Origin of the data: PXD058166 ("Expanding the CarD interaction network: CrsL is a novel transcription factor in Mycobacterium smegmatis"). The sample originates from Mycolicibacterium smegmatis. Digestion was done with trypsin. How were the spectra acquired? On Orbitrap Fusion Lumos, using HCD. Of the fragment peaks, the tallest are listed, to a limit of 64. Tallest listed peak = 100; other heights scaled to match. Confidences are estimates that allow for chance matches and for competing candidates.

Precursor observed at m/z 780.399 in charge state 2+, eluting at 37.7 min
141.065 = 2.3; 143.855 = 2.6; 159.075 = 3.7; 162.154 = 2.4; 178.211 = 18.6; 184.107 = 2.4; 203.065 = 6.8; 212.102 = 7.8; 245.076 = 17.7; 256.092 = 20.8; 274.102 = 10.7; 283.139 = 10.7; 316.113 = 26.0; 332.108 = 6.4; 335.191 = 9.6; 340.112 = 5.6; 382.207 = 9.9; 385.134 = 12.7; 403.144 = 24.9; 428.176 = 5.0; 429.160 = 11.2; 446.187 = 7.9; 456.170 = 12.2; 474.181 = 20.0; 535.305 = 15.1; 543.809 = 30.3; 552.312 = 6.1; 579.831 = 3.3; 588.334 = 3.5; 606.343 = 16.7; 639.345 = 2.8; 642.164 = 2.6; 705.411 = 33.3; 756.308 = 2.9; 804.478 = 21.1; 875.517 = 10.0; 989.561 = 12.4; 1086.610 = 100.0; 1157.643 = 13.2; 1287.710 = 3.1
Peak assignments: 335.191 -> y3, 535.305 -> y5, 606.343 -> y6, 705.411 -> y7, 804.478 -> y8, 875.517 -> y9, 989.561 -> y10, 1086.610 -> y11, 543.809 -> y11²⁺, 1157.643 -> y12, 159.075 -> b2, 274.102 -> b3, 403.144 -> b4, 474.181 -> b5, 756.308 -> b8, 588.334 -> y6-H2O, 141.065 -> b2-H2O, 256.092 -> b3-H2O, 385.134 -> b4-H2O, 456.170 -> b5-H2O, 446.187 -> a5, 184.107 -> int(PN-CO), 203.065 -> int(SD), 212.102 -> int(PN), 245.076 -> int(DE), 283.139 -> int(APN), 316.113 -> int(DEA), 332.108 -> int(SDE), 382.207 -> int(PNAV), 552.312 -> int(PNAVVA)
Assignment: ASDEAPNAVVASITSK
Reliability: confident
Modifications: none
Chemical formula: C65H110N18O26
Theoretical neutral mass: 1558.7839 Da
Neutral mass: 1558.783 Da